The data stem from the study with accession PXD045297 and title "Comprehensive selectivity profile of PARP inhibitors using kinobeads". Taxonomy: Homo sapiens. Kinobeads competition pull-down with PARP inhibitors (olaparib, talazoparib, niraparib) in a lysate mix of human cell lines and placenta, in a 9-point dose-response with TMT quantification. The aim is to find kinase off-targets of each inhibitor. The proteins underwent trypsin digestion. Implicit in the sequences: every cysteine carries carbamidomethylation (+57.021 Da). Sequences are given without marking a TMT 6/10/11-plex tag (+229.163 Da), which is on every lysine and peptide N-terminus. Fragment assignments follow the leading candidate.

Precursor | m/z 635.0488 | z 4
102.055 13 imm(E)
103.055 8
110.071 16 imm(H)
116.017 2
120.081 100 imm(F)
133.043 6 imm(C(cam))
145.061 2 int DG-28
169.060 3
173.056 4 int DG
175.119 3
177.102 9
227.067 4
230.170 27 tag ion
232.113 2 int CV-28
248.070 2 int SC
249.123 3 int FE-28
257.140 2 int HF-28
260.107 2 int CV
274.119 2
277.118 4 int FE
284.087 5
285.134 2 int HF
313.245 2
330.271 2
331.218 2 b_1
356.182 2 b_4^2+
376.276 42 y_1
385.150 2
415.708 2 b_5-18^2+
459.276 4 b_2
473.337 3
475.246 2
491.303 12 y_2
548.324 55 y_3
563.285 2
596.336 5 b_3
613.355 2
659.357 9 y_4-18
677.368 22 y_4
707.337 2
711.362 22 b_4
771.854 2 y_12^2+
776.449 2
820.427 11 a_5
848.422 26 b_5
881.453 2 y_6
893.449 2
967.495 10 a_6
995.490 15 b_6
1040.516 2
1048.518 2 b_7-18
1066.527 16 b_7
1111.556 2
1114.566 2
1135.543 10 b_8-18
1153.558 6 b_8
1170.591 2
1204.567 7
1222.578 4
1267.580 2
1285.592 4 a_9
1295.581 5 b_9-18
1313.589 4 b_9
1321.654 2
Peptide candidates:
1. TQHDHFASCVEDGFEGDK (prob. 99%)
Modifications: only the fixed ones; Chemical formula: C103[13C]8H163N27[15N]2O37S; Calculated monoisotopic mass: 2536.1694 Da; Precursor mass error: -1.3 ppm; Share of listed intensity explained: 86%; Backbone bonds with an ion: 14 of 17; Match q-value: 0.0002; From protein: Tyrosine-protein kinase ABL2 (ABL2, P42684); Location: 50-67; Neutral mass: 2536.166 Da; Order not shown by the fragments: V10-D12, G13-F14